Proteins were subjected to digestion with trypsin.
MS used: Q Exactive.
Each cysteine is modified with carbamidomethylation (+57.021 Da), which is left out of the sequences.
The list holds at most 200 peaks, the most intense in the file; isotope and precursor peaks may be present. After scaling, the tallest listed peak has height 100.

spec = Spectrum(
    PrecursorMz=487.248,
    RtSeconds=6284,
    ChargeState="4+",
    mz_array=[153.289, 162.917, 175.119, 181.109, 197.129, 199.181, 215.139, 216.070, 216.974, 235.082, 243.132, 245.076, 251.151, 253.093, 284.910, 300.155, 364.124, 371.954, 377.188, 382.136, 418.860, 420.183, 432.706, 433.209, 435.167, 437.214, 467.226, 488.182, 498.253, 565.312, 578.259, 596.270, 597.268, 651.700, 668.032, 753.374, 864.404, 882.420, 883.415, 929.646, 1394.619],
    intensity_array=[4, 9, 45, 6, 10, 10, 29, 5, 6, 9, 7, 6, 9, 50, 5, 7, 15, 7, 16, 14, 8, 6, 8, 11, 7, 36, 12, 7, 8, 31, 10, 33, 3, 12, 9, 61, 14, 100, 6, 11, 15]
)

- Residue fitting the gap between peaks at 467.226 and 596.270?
  The residue mass of glutamate (E) is 129.043, which matches the gap of 129.044.

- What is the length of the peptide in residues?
  16 residues long.

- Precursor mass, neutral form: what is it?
  1944.963 Da, calculated as (m/z − 1.00728) × 4.

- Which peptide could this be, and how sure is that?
  TLHDELEIIEGMKFDR (0.99)

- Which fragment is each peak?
  175.12 is y1, 437.21 is y3, 565.31 is y4, 753.37 is y6, 377.19 is y6++, 882.42 is y7, 498.25 is y8++, 215.14 is b2, 467.23 is b4, 596.27 is b5, 420.18 is y3-NH3, 864.40 is y7-H2O, 432.71 is y7-H2O++, 197.13 is b2-H2O, 578.26 is b5-H2O, 243.13 is internal EL, 245.08 is internal DE, 251.15 is internal LH, 253.09 is internal HD, 300.16 is internal IEG, 364.12 is internal HDE-H2O, 382.14 is internal HDE, 597.27 is b5 iso1, 883.42 is y7 iso1